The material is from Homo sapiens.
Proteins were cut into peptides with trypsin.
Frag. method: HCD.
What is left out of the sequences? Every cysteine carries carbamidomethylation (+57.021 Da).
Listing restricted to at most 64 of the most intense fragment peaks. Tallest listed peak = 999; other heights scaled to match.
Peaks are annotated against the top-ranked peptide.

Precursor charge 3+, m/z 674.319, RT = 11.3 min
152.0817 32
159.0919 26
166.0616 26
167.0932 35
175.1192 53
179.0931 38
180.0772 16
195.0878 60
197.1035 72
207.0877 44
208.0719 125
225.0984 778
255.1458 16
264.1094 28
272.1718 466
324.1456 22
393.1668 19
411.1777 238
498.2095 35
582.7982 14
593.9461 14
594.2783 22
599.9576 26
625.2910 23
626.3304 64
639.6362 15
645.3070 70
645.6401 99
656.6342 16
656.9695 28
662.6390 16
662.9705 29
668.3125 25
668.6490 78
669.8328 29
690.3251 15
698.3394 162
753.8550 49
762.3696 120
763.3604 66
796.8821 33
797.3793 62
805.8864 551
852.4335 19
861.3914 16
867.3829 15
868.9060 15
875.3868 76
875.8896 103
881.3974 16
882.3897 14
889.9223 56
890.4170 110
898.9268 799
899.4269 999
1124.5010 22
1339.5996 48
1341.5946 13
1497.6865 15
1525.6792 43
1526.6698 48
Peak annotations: 175.12 (y1), 272.17 (y2), 626.33 (y5), 582.80 (y10^2), 669.83 (y12^2), 698.34 (y13^2), 762.37 (y14^2), 805.89 (y15^2), 898.93 (y16^2), 645.31 (y17^3), 225.10 (b2), 411.18 (b3), 498.21 (b4), 875.39 (b16^2), 255.15 (y2-NH3), 852.43 (y7-NH3), 753.86 (y14-NH3^2), 796.88 (y15-H2O^2), 797.38 (y15-NH3^2), 889.92 (y16-H2O^2), 890.42 (y16-NH3^2), 207.09 (b2-H2O), 393.17 (b3-H2O), 197.10 (a2), 668.31 (prec-H2O^3), 324.15 (internal HW), 159.09 (W immonium), 645.64 (y17^3 isotope), 875.89 (b16^2 isotope), 899.43 (y16^2 isotope)
Top candidate: SHWSQGSSSHASRPQEPR
Reliability: confident, 99%
Modified residues: none; Chemical formula: C83H125N31O29; Calculated mass: 2019.9259 Da; Matched intensity: 84%; Bonds covered: 10 of 17; Organism: Homo sapiens; Neutral mass: 2019.935 Da